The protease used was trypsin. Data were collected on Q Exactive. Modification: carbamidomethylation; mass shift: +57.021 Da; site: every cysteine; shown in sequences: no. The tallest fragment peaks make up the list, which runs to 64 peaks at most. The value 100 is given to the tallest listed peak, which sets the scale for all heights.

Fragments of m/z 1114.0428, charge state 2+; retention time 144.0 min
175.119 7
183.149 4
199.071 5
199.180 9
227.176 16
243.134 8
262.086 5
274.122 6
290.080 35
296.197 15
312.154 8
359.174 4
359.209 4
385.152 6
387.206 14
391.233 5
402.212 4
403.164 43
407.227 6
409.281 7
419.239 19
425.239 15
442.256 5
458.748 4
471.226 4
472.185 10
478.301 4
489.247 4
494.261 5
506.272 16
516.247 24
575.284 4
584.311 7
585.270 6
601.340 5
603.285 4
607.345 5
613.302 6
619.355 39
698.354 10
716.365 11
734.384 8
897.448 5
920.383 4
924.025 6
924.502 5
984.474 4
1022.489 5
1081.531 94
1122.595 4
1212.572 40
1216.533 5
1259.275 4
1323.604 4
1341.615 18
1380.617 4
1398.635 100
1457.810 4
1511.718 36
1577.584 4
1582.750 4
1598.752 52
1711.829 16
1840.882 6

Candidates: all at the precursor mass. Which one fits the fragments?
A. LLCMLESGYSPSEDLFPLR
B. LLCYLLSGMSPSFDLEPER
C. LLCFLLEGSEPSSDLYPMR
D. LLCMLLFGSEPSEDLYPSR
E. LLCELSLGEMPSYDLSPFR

E, that is, LLCELSLGEMPSYDLSPFR. Number of matched b and y ions: 4 for A, 4 for B, 4 for C, 5 for D and 19 for E.

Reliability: 99%
Peak assignments: y1 at 175.119, a2 at 199.180, b2 at 227.176, int EL at 243.134, int CE-28 at 262.086, int LC at 274.122, int CE at 290.080, a3 at 359.209, int LCE-18 at 385.152, b3 at 387.206, y3-17 at 402.212, int LCE at 403.164, y3 at 419.239, y4-17 at 489.247, y4 at 506.272, b4 at 516.247, y5-18 at 601.340, y5 at 619.355, b6-18 at 698.354, b6 at 716.365, y6 at 734.384, y7 at 897.448, y8 at 984.474, y9 at 1081.531, y10 at 1212.572, y11-18 at 1323.604, y11 at 1341.615, y12-18 at 1380.617, y12 at 1398.635, y13 at 1511.718, y14 at 1598.752, y15 at 1711.829, y16 at 1840.882